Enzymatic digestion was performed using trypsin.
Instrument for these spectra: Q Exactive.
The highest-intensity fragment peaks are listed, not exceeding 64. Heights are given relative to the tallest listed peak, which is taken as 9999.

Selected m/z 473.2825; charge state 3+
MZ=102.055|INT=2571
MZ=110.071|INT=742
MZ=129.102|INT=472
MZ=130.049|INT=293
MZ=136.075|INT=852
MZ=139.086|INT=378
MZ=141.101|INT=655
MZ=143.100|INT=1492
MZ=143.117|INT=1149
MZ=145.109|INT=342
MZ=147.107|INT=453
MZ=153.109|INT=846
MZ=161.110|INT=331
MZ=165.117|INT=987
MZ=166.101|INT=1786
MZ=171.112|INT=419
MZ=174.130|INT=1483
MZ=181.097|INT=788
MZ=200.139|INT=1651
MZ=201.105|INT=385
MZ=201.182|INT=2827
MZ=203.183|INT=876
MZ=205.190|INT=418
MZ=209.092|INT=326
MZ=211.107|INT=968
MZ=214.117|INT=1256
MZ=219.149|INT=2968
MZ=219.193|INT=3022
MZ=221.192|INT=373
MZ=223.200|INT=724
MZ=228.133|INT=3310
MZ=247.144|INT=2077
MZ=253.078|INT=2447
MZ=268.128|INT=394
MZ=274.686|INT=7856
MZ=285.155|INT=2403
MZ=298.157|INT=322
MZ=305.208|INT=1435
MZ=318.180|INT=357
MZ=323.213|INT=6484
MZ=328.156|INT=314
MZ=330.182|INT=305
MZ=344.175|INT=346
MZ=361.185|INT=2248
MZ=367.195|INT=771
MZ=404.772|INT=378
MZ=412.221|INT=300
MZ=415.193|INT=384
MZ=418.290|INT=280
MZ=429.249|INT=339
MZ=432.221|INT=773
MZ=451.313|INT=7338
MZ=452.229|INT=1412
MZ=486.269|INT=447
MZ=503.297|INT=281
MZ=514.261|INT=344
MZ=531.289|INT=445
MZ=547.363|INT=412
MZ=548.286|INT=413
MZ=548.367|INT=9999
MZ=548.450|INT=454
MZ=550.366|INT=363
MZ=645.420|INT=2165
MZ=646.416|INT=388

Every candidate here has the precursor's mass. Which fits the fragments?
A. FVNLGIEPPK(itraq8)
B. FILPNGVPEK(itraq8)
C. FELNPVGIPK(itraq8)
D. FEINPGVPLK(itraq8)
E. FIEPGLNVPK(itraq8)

A, namely FVNLGIEPPK(itraq8). The counts of b and y ions that match are 8 for A, 1 for B, 3 for C, 1 for D and 3 for E.

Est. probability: 99%
Fragment ions:
* 451.31 = y1+
* 548.37 = y2+
* 274.69 = y2++
* 645.42 = y3+
* 323.21 = y3++
* 247.14 = b2+
* 361.19 = b3+
* 531.29 = b5+
* 514.26 = b5-NH3+
* 219.15 = a2+
* 503.30 = a5+
* 143.12 = int LG-CO
* 171.11 = int LG
* 200.14 = int NL-CO
* 214.12 = int VN
* 228.13 = int NL
* 285.16 = int NLG
* 102.06 = imm E
* 305.21 = whole tag